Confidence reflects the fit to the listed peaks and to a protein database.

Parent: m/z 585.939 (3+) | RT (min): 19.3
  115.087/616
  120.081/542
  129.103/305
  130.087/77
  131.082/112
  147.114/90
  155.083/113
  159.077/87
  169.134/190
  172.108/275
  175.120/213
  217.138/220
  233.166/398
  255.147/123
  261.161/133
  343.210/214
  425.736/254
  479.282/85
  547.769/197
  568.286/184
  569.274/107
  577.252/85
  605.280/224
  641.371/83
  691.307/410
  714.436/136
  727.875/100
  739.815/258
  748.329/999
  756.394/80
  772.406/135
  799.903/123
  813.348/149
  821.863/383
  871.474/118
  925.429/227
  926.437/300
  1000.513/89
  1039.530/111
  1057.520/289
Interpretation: LFNGDDEDSTTMVRR
Est. probability: 0.99
Not ruled out: n/a
Mods: none; Chemical formula: C71H114N22O28S; Theoretical neutral mass: 1754.7894 Da; Backbone bonds with an ion: 7 of 14; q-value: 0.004; Protein: Fe-S oxidoreductase (SAMN02745219_02671, A0A1M6JQL7); Residues: 211-225; Observed mass: 1754.795 Da; Order not shown by the fragments: G4-D5, E7-D8, S9-R14
Annotated peaks: imm(F) 120.081; y1 175.120; a2 233.166; b2 261.161; y7^2 425.736; y9^2 547.769; y10^2 605.280; y12^2 691.307; y13-NH3^2 739.815; y13^2 748.329; y14-NH3^2 813.348; y14^2 821.863

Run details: The sample was taken from Desulfofundulus sp. TPOSR. Peptides were produced with trypsin as the protease. The measurements used Orbitrap Exploris 480 as the mass spectrometer and HCD for fragmentation.